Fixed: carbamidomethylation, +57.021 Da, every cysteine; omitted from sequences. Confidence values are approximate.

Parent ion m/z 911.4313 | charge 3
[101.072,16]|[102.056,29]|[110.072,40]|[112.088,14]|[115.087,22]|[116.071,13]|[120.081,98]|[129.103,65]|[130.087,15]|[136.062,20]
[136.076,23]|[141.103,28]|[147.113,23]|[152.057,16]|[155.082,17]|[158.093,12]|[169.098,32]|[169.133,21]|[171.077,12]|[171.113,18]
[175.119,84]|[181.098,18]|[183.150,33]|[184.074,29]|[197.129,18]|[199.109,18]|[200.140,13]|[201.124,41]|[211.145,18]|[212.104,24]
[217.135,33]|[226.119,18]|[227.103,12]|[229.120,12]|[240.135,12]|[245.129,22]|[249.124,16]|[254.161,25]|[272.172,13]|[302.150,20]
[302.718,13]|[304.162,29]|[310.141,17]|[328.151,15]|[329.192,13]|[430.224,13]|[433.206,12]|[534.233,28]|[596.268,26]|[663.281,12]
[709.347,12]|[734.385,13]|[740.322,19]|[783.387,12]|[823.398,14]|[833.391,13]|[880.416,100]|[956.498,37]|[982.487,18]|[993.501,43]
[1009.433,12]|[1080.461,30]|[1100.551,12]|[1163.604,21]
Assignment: KAT(ph)QEEIEAPFGTSGLLGNIYEER (98%)
Mods: phosphorylation on T3
Monoisotopic mass: 2731.2742 Da
Precursor error: -0.8 ppm
Bonds covered: 12 of 23
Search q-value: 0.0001
Observed mass: 2731.272 Da
Residues whose order the peaks leave open: K1-A2, T3-E8, P10-S14, G15-L16
Peak assignments:
- 175.119: y1
- 304.162: y2
- 433.206: y3
- 596.268: y4
- 709.347: y5
- 823.398: y6
- 880.416: y7
- 993.501: y8
- 1163.604: y10
- 200.140: b2
- 1009.433: b8
- 1080.461: b9
- 158.093: y1-NH3
- 982.487: b9-H3PO4
- 302.150: internal-PFG
- 101.072: imm. Q
- 102.056: imm. E
- 112.088: imm. R-NH3
- 120.081: imm. F
- 136.076: imm. Y

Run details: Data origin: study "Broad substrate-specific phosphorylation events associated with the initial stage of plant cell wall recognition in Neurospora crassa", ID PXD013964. The sample was prepared from Neurospora crassa. Sample conditions: strain: FGSC 2489; genotype: wild type; medium: Vogel's salts, pre-grown on 2% sucrose; treatment: cellobiose; dose: 0.5%; time: 2 minute; extract: IMAC phosphopeptide enrichment. Protease for the digest: trypsin. Run on Q Exactive.